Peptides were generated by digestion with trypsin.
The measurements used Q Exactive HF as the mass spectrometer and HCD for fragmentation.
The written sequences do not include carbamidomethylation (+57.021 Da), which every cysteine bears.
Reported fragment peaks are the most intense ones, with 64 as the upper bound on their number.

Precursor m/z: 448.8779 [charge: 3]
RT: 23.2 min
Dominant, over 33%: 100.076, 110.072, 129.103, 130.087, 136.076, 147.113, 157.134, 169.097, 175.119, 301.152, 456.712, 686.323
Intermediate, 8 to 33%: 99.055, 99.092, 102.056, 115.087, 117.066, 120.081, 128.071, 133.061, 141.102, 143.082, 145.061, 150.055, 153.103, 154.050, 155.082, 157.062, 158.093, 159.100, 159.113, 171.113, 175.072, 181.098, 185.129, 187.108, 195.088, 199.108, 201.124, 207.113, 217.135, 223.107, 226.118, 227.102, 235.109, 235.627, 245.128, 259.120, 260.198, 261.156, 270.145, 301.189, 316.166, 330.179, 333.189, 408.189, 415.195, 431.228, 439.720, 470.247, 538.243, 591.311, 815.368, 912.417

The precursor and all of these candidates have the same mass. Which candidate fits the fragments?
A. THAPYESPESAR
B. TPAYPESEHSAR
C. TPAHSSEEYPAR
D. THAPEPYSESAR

Option B.

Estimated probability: 0.99
Ion assignments: y8^2 456.712 | Y immonium 136.076 | y1 175.119 | y6 686.323 | H immonium 110.072 | b2 199.108 | y8 912.417 | a2 171.113 | y4 470.247 | y7 815.368 | E immonium 102.056 | b4-H2O 415.195 | y3 333.189 | y9^2 538.243 | y4^2 235.627 | y3-NH3 316.166 | b3 270.145 | y1-NH3 158.093 | b2-H2O 181.098 | y7^2 408.189